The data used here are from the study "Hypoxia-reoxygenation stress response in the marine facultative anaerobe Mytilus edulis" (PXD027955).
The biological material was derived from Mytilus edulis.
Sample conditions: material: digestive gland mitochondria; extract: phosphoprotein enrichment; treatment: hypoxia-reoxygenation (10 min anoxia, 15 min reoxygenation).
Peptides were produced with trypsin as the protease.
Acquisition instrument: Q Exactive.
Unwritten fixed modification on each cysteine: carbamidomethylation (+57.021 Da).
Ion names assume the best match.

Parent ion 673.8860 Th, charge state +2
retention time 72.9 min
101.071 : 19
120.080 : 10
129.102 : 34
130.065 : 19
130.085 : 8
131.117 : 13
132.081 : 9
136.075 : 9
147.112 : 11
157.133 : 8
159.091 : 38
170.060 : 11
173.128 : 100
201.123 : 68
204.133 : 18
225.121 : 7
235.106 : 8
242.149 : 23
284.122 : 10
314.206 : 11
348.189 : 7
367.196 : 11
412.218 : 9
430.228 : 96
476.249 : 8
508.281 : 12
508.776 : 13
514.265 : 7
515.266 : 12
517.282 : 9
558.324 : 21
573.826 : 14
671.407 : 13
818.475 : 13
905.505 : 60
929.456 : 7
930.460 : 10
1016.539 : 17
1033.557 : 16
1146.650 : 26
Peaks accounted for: a2 (173.128), y4 (430.228), b2 (201.123), y8 (905.505), y1-H2O (129.102), y10 (1146.650), internal LQ (242.149), y5 (558.324), imm(Q) (101.071), y9-NH3 (1016.539), y9 (1033.557), y10++ (573.826), y7 (818.475), y9-NH3++ (508.776), y6 (671.407), y9-H2O++ (508.281), b3 (314.206), y1 (147.112), internal PGE (284.122), imm(F) (120.080), y4-H2O (412.218), y9++ (517.282), y1-NH3 (130.085), internal SF (235.106), internal LQSF (476.249), internal SFL (348.189)
Suggested sequence: TVLQSFLKPGEK
Posterior probability: 99%
Alternatives: none close
PTMs: none
Elemental formula: C62H103N15O18
Protein match: Oligomycin sensitivity conferral protein (MEDL_12134, A0A8S3QNZ0)
Order taken from the database: T1-V2, P9-E11